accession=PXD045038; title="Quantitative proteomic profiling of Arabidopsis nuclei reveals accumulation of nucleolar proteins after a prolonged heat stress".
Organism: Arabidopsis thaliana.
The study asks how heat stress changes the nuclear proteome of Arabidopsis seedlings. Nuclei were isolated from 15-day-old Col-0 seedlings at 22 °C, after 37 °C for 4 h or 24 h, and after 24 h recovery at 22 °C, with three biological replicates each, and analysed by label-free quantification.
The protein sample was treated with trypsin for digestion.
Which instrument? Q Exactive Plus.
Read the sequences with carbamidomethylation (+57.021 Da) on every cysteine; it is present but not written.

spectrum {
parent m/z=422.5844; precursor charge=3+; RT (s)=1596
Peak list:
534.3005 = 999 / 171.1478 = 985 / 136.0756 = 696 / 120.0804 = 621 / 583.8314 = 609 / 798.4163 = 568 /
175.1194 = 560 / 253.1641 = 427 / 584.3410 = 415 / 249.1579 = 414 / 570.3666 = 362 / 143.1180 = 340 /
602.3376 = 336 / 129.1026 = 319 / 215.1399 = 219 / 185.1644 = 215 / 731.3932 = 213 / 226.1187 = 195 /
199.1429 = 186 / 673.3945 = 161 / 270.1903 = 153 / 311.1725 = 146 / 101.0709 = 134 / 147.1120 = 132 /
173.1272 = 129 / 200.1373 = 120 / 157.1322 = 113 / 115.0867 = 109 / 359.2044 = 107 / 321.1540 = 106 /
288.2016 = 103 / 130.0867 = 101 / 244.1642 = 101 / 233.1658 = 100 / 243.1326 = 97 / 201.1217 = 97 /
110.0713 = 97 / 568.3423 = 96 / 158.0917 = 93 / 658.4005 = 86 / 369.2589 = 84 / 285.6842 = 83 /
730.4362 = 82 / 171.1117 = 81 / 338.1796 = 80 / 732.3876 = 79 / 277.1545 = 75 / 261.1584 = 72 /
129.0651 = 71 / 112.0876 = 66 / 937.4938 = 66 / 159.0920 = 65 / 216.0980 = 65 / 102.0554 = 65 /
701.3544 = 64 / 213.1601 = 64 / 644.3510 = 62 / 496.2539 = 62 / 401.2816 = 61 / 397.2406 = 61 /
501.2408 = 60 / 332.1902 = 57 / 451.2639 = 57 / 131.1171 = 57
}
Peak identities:
- 112.0876: imm. R-NH3
- 136.0756: imm. Y
- 158.0917: y1-NH3
- 171.1478: a2
- 175.1194: y1
- 199.1429: b2
- 321.1540: y2-NH3
- 338.1796: y2
- 369.2589: VLR internal
- 451.2639: y3
- 534.3005: y8^2
- 583.8314: y9^2
- 701.3544: y5
- 798.4163: y6
- 937.4938: y7-NH3
Rank 1: VVLRPSYLYR [confident]
Modified residues: none | Matched intensity: 41% | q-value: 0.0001 | Precursor neutral mass: 1264.731 Da | Residues whose order the peaks leave open: L3-R4, S6-Y7